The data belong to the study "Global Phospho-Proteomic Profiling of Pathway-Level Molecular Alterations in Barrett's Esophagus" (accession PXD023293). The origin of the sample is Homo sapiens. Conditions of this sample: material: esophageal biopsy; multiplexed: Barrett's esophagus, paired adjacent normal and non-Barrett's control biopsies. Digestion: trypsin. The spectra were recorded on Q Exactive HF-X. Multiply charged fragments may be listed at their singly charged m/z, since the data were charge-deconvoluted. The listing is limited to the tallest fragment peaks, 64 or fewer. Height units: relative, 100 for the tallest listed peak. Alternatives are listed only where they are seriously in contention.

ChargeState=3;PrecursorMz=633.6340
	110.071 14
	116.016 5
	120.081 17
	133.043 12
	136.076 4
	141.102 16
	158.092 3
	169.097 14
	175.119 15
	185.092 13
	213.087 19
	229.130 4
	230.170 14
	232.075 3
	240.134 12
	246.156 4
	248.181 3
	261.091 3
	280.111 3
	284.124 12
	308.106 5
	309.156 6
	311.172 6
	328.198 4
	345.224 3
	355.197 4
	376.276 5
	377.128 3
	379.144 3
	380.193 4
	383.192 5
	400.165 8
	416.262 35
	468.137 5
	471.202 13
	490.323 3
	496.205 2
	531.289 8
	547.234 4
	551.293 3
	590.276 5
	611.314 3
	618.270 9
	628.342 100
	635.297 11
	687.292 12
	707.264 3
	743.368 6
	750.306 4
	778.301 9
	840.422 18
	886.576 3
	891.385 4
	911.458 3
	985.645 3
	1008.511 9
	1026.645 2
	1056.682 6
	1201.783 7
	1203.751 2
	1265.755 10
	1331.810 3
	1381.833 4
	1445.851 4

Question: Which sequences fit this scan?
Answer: APAAC(+57.02)FC(+57.02)IPAPDPDAVAR, confident

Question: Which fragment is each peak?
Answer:
  120.081 immonium F
  133.043 immonium C(cam)
  141.102 a2
  158.092 y1-NH3
  169.097 b2
  175.119 y1
  185.092 int(PD-CO)
  213.087 int(PD)
  229.130 y2-NH3
  232.075 int(AC(+57.02))
  240.134 b3
  246.156 y2
  280.111 int(C(+57.02)F-CO)
  284.124 int(APD)
  308.106 int(C(+57.02)F)
  311.172 b4
  328.198 y3-NH3
  345.224 y3
  379.144 int(AC(+57.02)F)
  383.192 int(PDAV)
  400.165 int(PAAC(+57.02))
  416.262 y4
  468.137 int(C(+57.02)FC(+57.02))
  471.202 b5
  496.205 int(PDPDA)
  531.289 y5
  547.234 int(PAAC(+57.02)F)
  590.276 a6
  611.314 y6-NH3
  618.270 b6
  628.342 y6
  707.264 int(PAAC(+57.02)FC(+57.02))
  743.368 y7
  750.306 a7
  778.301 b7
  840.422 y8
  891.385 b8
  911.458 y9
  1008.511 y10

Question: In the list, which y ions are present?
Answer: y1, y2, y3, y4, y5, y6, y7, y8, y9 and y10.